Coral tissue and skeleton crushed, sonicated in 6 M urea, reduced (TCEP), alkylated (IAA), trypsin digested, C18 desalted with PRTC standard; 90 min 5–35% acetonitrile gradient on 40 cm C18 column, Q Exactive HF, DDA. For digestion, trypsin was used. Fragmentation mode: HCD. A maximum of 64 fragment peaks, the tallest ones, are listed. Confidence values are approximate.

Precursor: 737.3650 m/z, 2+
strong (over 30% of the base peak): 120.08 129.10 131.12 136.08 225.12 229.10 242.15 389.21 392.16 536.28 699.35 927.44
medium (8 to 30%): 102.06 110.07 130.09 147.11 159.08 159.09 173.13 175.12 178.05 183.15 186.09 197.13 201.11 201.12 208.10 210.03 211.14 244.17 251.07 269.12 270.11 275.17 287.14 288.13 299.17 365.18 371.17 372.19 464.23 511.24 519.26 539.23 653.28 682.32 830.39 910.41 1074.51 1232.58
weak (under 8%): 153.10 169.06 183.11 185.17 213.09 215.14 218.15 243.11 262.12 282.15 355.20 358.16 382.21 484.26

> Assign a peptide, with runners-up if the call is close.
LQGTFPMYFNGAK
Reliability: 0.99

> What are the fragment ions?
927.44 (y8); 120.08 (imm(F)); 242.15 (b2); 129.10 (y1-18); 536.28 (y5); 699.35 (y6); 225.12 (b2-17); 389.21 (y4); 392.16 (PMY internal); 136.08 (imm(Y)); 229.10 (PM internal); 147.11 (y1); 1074.51 (y9); 186.09 (QG internal); 1232.58 (y11); 269.12 (QGT-18 internal); 830.39 (y7); 275.17 (y3); 299.17 (b3); 201.11 (PM-28 internal); 201.12 (y2-17); 910.41 (y8-17); 372.19 (y4-17); 130.09 (y1-17); 539.23 (FPMY internal); 464.23 (y8(2+)); 287.14 (QGT internal); 519.26 (y5-17); 159.08 (GT internal); 653.28 (PMYFN internal); 682.32 (y6-17); 243.11 (NGA internal); 218.15 (y2); 262.12 (FN internal); 382.21 (b4-18); 282.15 (b3-17)

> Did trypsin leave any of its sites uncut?
It has none.